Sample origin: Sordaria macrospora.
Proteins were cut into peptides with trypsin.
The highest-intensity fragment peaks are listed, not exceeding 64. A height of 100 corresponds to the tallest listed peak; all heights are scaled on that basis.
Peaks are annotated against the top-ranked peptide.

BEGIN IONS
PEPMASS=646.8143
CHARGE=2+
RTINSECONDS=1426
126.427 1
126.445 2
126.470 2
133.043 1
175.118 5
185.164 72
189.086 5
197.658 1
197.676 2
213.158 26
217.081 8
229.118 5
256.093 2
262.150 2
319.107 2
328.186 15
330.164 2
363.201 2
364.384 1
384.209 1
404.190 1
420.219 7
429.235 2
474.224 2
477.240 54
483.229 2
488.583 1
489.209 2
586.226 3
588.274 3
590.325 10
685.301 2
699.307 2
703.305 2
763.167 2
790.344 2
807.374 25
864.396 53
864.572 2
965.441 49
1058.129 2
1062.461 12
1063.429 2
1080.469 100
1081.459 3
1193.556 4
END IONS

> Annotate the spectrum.
133.04  imm C(cam)
175.12  y1
185.16  a2
189.09  TS internal
213.16  b2
217.08  DT internal
229.12  LD internal
262.15  y2
319.11  TGC(cam) internal
328.19  b3
330.16  LDT internal
363.20  y3
404.19  y8 2+
420.22  y4
429.24  b4
474.22  y10-H2O 2+
477.24  y5
483.23  y10 2+
588.27  y12-H2O 2+
590.33  y6
685.30  b7-H2O
703.31  b7
790.34  y8-NH3
807.37  y8
864.40  y9
965.44  y10
1062.46  y11-H2O
1080.47  y11
1193.56  y12

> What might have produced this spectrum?
VLDTGC(cam)GIGGTSR
Chance of being right: 99%

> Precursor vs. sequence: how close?
Theory gives m/z 646.8168; the error is then -3.9 ppm.